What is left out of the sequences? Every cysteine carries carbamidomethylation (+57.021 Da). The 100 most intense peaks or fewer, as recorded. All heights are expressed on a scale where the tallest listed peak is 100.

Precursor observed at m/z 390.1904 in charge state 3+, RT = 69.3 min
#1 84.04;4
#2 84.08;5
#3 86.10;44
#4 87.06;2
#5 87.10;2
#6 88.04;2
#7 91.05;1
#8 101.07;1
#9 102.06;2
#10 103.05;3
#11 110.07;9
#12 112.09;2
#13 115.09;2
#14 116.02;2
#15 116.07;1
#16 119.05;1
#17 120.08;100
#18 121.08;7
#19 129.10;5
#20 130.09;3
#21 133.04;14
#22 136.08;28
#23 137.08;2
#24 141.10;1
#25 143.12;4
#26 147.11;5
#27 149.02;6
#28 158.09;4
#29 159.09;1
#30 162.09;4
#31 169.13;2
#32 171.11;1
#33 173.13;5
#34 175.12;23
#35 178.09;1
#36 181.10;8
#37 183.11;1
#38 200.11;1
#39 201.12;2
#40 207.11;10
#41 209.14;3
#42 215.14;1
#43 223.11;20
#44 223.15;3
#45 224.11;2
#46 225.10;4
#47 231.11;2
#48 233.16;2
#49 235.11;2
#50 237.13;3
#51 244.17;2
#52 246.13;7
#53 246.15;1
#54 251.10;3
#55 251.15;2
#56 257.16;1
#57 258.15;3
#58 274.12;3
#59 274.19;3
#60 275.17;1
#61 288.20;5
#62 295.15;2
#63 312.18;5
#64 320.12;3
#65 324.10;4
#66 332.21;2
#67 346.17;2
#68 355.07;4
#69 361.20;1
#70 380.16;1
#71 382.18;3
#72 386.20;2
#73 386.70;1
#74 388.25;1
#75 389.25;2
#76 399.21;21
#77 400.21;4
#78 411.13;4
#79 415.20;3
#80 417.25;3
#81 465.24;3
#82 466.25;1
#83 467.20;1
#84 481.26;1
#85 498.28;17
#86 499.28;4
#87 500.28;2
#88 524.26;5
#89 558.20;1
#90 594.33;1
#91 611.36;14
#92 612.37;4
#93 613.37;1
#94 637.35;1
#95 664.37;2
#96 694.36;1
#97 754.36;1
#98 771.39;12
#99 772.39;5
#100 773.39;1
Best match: FSYCLVSHR
Posterior probability: 0.99
Error: -0.1 ppm
Explained intensity: 74%
Bond coverage: 7 of 8
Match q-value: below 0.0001
Precursor neutral mass: 1167.549 Da
Stretches of unproven order: F1-S2
Marked peaks: Imm-L/I (86.10), Imm-L/I M+1 (87.10), Imm-H (110.07), Imm-R-NH3 (112.09), Imm-F (120.08), Imm-F M+1 (121.08), Imm-C(cam) (133.04), Imm-Y (136.08), Imm-Y M+1 (137.08), y1-NH3+ (158.09), y1+ (175.12), y3++ (200.11), a2+ (207.11), int SY-CO (223.11), int SY-CO M+1 (224.11), int SH (225.10), b2+ (235.11), int CL-CO (246.13), int SY (251.10), int CL (274.12), y2-NH3+ (295.15), y2+ (312.18), int YC (324.10), b3-H2O+ (380.16), y3-NH3+ (382.18), y6++ (386.20), y6++ M+1 (386.70), y3+ (399.21), y3+ M+1 (400.21), int SYC (411.13), y4-NH3+ (481.26), y4+ (498.28), y4+ M+1 (499.28), y4+ M+2 (500.28), b4+ (558.20), y5-NH3+ (594.33), y5+ (611.36), y5+ M+1 (612.37), y5+ M+2 (613.37), y6-NH3+ (754.36), y6+ (771.39), y6+ M+1 (772.39), y6+ M+2 (773.39)

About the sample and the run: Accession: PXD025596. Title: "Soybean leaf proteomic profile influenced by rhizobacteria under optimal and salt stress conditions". Derived from Glycine max. Conditions of this sample: material: leaf; setting: growth chamber, vermiculite; time: 28 days after planting. Proteolysis: trypsin. Instrument = Q Exactive HF.